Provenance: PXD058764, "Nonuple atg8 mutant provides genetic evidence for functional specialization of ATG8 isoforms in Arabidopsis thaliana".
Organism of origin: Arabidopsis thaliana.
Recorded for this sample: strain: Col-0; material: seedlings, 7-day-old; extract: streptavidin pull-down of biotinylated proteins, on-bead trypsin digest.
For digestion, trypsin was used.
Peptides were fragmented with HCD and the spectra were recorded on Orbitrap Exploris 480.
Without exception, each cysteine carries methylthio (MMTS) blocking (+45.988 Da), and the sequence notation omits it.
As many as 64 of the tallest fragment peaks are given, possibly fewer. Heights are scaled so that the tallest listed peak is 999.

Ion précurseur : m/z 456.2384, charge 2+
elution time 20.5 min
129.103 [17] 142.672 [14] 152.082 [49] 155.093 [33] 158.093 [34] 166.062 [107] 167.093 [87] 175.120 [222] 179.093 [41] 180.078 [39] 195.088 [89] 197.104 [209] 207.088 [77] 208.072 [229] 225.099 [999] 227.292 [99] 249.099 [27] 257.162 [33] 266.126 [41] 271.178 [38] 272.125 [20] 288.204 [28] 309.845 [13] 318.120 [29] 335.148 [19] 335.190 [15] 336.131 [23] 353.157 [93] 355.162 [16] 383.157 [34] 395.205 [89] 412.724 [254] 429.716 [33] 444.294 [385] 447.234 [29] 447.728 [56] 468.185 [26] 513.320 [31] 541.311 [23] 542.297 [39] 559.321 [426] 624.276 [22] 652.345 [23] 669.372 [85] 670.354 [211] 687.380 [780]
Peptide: SHQN(+0.98)GVIR - 0.99
Matched intensity: 76%
Fragment assignments: 158.093 = y1-NH3+ | 175.120 = y1+ | 197.104 = a2+ | 207.088 = b2-H2O+ | 225.099 = b2+ | 266.126 = internal HQ | 271.178 = y2-NH3+ | 272.125 = internal N(+0.98)GV | 288.204 = y2+ | 335.148 = b3-H2O+ | 336.131 = b3-NH3+ | 353.157 = b3+ | 412.724 = y7++ | 444.294 = y4+ | 447.234 = prec-H2O++ | 447.728 = prec-NH3++ | 468.185 = b4+ | 542.297 = y5-NH3+ | 559.321 = y5+ | 624.276 = b6+ | 670.354 = y6-NH3+ | 687.380 = y6+